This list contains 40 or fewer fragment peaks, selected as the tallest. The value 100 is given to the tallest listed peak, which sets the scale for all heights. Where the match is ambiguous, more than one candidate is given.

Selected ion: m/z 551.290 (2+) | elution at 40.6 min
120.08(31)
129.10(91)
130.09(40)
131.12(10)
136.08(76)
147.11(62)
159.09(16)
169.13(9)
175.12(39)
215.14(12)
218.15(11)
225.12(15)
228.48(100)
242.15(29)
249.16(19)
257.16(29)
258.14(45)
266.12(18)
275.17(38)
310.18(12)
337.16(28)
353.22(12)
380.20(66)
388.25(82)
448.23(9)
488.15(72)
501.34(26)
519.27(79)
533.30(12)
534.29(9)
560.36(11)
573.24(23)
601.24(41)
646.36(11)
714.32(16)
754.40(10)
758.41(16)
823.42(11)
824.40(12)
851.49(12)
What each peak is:
| m/z | ion |
|---|---|
| 147.11 | y1+ +K |
| 275.17 | y2+ +Q |
| 388.25 | y3+ +L |
| 501.34 | y4+ +L |
| 266.12 | b2+ +HQ |
| 337.16 | b3+ +A |
| 488.15 | b4+ +C[Trioxidation] |
| 601.24 | b5+ +L |
| 714.32 | b6+ +L |
| 129.10 | y1-H2O+ |
| 130.09 | y1-NH3+ |
| 257.16 | y2-H2O+ |
| 258.14 | y2-NH3+ |
| 573.24 | a5+ |
Shortlist:
#1 HQAC[Trioxidation]LLLQK 90%
Intensity explained: 48% | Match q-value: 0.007 | From protein: Myb-binding protein 1A (MYBBP1A, Q9BQG0) | Taxon: Homo sapiens | Order not fixed by the main ion series: H1-Q2

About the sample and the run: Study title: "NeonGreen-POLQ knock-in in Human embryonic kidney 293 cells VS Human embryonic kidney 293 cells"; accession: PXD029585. The biological source of the sample is Homo sapiens. Sample conditions: strain: HEK-293T; material: nuclear extract; extract: mNeonGreen-Trap immunoprecipitation. Proteins were proteolysed with trypsin. These are HCD spectra acquired on Orbitrap Exploris 480.